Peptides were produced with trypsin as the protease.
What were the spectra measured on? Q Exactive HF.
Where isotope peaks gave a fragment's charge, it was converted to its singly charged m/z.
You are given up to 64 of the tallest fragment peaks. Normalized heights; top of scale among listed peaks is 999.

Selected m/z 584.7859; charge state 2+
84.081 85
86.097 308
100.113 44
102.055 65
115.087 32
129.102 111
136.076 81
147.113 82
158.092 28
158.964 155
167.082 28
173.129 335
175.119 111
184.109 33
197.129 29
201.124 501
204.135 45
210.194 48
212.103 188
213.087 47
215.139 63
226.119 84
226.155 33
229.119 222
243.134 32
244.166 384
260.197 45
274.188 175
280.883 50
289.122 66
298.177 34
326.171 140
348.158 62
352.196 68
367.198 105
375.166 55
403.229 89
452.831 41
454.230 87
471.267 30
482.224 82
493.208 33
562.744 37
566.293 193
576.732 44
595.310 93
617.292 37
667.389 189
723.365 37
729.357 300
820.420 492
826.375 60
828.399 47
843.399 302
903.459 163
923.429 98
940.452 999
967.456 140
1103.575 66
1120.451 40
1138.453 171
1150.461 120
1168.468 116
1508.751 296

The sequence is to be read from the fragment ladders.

The precursor sits at m/z 584.7859 with charge 2+, so the neutral mass is 1167.557 Da.

y series, read from the C-terminus, beginning at water plus a proton (19.018):
y1 175.119: +156.101 = R
y2 274.188: +99.069 = V
y3 403.229: +129.041 = E
y4 566.293: +163.064 = Y
y5 729.357: +163.064 = Y
y6 843.399: +114.042 = N
y7 940.452: +97.053 = P
Going from the last y ion to the whole peptide (MH+): 228.11 = possibly D + L/I, or E + V, or M + P (order not shown)

From a start of one proton (1.007), the b ions read from the N-terminal end:
b2 229.119: +228.112 = possibly D + L/I, or E + V, or M + P (order not shown)
b3 326.171: +97.052 = P

The steps fix [228.112 Da]PNYYEVR, where a mass stands for residues that they leave open.

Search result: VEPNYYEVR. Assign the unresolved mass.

228.112 = VE (calculated 228.111)
Whole peptide: calculated 1167.556 Da, measured 1167.557.

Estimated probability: 99%
Fragment matches:
- 102.06: imm E
- 136.08: imm Y
- 158.09: y1-NH3
- 175.12: y1
- 201.12: a2
- 229.12: b2
- 274.19: y2
- 298.18: a3
- 326.17: b3
- 375.17: PNY internal
- 403.23: y3
- 566.29: y4
- 729.36: y5
- 826.38: y6-NH3
- 843.40: y6
- 923.43: y7-NH3
- 940.45: y7